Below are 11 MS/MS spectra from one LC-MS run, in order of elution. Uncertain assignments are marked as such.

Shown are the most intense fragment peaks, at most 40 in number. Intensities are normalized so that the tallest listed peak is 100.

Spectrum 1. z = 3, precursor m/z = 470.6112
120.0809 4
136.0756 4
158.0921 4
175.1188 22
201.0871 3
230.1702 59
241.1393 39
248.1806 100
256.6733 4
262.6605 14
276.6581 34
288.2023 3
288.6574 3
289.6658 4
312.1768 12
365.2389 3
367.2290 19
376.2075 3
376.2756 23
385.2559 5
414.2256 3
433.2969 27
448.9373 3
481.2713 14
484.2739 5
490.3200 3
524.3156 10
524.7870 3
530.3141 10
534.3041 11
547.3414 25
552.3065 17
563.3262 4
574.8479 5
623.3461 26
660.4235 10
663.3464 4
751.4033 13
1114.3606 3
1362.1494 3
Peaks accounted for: no assignments
Possible peptides: no confident match

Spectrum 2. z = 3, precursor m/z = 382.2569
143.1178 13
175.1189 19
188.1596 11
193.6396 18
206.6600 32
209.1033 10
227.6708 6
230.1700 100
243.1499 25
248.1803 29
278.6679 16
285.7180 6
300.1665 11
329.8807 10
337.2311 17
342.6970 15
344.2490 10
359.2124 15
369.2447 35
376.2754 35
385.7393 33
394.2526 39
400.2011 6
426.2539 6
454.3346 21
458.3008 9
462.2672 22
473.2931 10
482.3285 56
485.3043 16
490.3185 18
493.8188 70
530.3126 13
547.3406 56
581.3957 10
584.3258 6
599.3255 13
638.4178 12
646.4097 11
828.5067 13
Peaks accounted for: no assignments
Possible peptides: no peptide assigned

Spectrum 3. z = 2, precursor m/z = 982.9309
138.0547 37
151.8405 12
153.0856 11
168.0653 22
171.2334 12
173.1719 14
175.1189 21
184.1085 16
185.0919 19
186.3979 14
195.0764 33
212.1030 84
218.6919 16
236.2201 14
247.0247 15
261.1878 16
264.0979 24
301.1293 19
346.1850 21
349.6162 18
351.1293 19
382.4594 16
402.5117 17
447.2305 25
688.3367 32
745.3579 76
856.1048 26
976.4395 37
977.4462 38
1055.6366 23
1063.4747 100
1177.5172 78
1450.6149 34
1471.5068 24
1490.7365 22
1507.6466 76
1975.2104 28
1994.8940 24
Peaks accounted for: no assignments
Possible peptides: not identified

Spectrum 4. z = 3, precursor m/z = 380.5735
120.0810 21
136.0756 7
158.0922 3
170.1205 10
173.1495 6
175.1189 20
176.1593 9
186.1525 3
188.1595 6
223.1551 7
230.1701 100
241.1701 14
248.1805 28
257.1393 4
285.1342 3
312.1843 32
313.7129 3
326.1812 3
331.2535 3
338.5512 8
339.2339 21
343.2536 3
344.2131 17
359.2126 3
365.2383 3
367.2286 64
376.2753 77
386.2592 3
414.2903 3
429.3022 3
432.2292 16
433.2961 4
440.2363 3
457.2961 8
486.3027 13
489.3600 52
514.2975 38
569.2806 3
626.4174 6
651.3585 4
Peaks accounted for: no assignments
Possible peptides: none found

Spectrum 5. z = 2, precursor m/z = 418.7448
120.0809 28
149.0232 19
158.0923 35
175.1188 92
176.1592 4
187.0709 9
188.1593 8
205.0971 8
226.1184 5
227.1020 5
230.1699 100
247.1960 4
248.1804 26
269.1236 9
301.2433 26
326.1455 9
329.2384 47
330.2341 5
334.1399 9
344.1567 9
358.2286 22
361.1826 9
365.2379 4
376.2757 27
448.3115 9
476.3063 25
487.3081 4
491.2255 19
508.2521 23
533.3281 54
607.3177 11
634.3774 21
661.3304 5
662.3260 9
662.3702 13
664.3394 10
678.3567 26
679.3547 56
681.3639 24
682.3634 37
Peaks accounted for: no assignments
Possible peptides: no reliable match

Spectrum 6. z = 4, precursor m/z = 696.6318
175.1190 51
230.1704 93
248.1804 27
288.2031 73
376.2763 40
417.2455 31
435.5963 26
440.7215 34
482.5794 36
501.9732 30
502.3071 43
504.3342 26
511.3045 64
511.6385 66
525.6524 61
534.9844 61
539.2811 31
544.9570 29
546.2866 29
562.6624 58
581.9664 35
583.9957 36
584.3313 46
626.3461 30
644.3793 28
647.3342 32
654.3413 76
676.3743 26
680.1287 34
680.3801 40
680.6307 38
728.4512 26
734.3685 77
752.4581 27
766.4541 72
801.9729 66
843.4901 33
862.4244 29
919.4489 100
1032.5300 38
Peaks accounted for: no assignments
Possible peptides: unknown

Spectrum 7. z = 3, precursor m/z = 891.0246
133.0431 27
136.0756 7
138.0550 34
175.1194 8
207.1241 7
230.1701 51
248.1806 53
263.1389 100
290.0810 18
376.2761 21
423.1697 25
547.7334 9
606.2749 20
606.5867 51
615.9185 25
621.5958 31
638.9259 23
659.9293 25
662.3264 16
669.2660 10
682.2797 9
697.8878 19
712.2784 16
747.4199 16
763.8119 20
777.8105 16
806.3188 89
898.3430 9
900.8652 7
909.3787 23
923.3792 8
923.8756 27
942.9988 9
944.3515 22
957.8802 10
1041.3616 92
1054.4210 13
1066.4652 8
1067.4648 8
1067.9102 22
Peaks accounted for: no assignments
Possible peptides: no peptide assigned

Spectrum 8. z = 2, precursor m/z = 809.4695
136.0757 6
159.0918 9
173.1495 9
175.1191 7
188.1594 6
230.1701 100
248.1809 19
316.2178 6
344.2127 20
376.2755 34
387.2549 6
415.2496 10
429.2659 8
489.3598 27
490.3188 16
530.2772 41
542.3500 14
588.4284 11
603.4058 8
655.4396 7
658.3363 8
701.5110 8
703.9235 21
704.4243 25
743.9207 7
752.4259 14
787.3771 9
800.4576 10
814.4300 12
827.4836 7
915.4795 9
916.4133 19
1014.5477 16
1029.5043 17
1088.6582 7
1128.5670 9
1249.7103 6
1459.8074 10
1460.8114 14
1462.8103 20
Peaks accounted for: no assignments
Possible peptides: unknown

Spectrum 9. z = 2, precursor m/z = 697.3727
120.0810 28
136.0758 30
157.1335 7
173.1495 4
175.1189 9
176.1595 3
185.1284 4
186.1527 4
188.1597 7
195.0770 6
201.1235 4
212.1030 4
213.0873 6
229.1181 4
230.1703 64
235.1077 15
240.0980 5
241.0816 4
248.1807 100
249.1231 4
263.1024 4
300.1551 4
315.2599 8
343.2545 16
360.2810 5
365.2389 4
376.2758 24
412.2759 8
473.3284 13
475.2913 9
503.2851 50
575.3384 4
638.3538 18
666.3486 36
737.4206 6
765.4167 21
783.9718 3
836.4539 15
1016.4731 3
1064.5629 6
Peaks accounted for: no assignments
Possible peptides: no reliable match

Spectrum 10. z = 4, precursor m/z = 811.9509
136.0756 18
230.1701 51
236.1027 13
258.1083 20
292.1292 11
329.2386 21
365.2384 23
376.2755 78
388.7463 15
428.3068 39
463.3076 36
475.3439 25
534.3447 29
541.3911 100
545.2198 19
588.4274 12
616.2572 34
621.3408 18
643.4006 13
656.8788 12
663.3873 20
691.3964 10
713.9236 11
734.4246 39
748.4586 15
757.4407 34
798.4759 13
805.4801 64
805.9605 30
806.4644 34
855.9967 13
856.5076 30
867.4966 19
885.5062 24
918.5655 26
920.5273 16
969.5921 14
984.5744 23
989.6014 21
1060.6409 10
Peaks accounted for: no assignments
Possible peptides: no reliable match

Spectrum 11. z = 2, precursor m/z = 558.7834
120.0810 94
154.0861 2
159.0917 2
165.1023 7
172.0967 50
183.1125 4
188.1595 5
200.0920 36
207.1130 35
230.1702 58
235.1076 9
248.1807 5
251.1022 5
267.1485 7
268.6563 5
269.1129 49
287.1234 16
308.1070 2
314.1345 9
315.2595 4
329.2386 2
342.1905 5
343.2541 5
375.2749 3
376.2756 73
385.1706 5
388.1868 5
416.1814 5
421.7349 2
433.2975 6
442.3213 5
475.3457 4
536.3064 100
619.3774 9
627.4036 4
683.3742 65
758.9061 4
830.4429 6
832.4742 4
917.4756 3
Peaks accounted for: no assignments
Possible peptides: unidentified

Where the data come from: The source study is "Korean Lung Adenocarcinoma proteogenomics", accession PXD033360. Sample source (organism): Homo sapiens. Recorded for this sample: material: lung tissue; clinical group: never-smoker lung adenocarcinoma without EGFR or ALK alteration; extract: tryptic peptides, high-pH reversed-phase fraction, global proteome; fraction: 20. Digestion protease: trypsin. The instrument was Q Exactive, and the fragmentation method was HCD.